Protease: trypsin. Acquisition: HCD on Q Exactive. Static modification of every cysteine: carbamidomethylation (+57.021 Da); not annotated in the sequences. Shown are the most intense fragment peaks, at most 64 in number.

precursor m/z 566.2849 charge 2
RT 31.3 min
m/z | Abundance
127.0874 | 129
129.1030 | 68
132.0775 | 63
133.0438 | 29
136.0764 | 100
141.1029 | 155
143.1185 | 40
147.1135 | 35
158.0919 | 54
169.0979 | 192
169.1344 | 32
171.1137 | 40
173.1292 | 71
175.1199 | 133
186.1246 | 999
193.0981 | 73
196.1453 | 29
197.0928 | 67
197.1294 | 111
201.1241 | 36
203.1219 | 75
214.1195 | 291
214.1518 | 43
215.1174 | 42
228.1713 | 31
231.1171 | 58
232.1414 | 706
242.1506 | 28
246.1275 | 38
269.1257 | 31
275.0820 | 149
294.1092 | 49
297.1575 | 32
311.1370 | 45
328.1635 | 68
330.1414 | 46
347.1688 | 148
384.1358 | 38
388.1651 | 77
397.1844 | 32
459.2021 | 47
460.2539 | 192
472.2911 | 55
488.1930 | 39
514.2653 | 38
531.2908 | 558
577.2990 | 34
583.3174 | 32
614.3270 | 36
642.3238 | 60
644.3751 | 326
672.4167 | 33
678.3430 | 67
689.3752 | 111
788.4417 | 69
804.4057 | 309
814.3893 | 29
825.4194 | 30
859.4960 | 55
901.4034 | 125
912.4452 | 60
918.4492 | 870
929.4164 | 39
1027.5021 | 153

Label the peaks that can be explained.
175.1199 y1 +R; 232.1414 y2 +G; 347.1688 y3 +D; 460.2539 y4 +L; 531.2908 y5 +A; 644.3751 y6 +L; 804.4057 y7 +C; 918.4492 y8 +N; 214.1195 b2 +NV; 328.1635 b3 +N; 488.1930 b4 +C; 158.0919 y1-NH3; 215.1174 y2-NH3; 330.1414 y3-NH3; 514.2653 y5-NH3; 197.0928 b2-NH3; 311.1370 b3-NH3; 186.1246 a2; 275.0820 internal-NC; 388.1651 internal-NCL; 459.2021 internal-NCLA; 133.0438 imm C(cam)

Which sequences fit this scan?
NVNCLALDGR
Conf.: high

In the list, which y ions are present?
y1, y2, y3, y4, y5, y6, y7 and y8.

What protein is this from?
Quinone oxidoreductase PIG3 (TP53I3, Q53FA7), residues 225 to 234.

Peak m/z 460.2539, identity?
m/z 460.2539 = y4; the last 4 residues (LDGR), charge 1+.